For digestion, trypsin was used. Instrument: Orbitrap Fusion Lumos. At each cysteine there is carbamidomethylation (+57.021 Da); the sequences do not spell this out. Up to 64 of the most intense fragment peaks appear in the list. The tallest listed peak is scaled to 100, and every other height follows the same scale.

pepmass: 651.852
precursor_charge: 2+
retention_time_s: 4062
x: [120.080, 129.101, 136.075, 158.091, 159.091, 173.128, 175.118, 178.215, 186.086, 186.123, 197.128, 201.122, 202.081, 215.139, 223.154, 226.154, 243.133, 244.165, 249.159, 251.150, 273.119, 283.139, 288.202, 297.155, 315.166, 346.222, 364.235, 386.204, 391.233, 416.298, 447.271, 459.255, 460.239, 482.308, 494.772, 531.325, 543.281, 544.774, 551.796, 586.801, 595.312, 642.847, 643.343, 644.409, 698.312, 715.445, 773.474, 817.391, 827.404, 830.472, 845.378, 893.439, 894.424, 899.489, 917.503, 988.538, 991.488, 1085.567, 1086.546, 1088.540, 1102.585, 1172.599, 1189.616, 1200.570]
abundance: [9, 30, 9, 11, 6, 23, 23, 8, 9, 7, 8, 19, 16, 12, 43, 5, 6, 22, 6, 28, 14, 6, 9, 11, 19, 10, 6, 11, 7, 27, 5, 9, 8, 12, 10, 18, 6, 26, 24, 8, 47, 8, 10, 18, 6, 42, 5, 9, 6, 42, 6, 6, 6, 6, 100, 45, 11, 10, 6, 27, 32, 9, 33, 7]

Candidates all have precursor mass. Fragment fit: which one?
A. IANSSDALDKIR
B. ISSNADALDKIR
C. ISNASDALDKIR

C
Matched b and y ions: 12 for A, 12 for B and 18 for C.

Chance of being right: 0.99
Fragment ions:
| m/z | ion |
|---|---|
| 917.503 | y8 |
| 595.312 | y11^2 |
| 988.538 | y9 |
| 830.472 | y7 |
| 715.445 | y6 |
| 1189.616 | y11 |
| 1102.585 | y10 |
| 416.298 | y3 |
| 551.796 | y10^2 |
| 173.128 | a2 |
| 175.118 | y1 |
| 315.166 | b3 |
| 201.122 | b2 |
| 531.325 | y4 |
| 644.409 | y5 |
| 202.081 | internal-SN |
| 273.119 | internal-SNA |
| 297.155 | b3-18 |
| 386.204 | b4 |
| 158.091 | y1-17 |
| 643.343 | precursor-17^2 |
| 494.772 | y9^2 |
| 186.086 | internal-NA |
| 288.202 | y2 |
| 1172.599 | y11-17 |
| 459.255 | y8^2 |
| 586.801 | y11-17^2 |
| 642.847 | precursor-18^2 |
| 543.281 | y10-17^2 |
| 899.489 | y8-18 |